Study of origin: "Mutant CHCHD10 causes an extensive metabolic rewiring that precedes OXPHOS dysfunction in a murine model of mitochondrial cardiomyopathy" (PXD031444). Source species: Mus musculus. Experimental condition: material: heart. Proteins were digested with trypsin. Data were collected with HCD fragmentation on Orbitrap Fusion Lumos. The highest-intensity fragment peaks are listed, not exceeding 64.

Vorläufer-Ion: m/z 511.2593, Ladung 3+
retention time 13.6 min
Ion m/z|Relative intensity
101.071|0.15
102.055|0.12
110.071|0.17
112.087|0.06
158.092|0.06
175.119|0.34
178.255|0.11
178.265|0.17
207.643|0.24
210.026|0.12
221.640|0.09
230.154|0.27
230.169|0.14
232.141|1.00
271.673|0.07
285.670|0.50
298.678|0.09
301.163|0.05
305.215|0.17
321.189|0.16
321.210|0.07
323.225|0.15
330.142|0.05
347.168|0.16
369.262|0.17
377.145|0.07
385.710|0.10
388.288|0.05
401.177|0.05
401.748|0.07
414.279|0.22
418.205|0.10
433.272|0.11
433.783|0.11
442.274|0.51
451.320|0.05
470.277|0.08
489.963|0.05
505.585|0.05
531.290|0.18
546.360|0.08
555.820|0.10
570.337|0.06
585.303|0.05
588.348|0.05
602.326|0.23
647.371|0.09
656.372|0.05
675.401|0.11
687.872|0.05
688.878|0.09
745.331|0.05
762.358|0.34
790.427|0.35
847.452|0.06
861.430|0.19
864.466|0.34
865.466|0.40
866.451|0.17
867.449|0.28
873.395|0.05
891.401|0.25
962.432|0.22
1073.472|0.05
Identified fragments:
101.07	imm(Q)
102.06	imm(E)
110.07	imm(H)
112.09	imm(R-NH3)
158.09	y1-NH3
175.12	y1
221.64	b1^2
285.67	b2^2
305.22	intact tag
321.19	b3^2
385.71	b4^2
401.18	y3-NH3
414.28	a1
418.21	y3
442.27	b1
505.59	prec-NH3^3
531.29	y4
570.34	b2
585.30	y5-NH3
602.33	y5
745.33	y6-NH3
762.36	y6
873.40	y7-H2O
891.40	y7
962.43	y8
1073.47	y9-NH3
Best candidate: [TMTpro]-HQAEC[Carbamidomethyl]ALNER
Confidence: secure, 99%
Elemental formula: C56[13C]7H103N19[15N]2O21S; Share of listed intensity explained: 42%; Backbone bonds with an ion: 8 of 9; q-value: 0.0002; Measured neutral mass: 1530.756 Da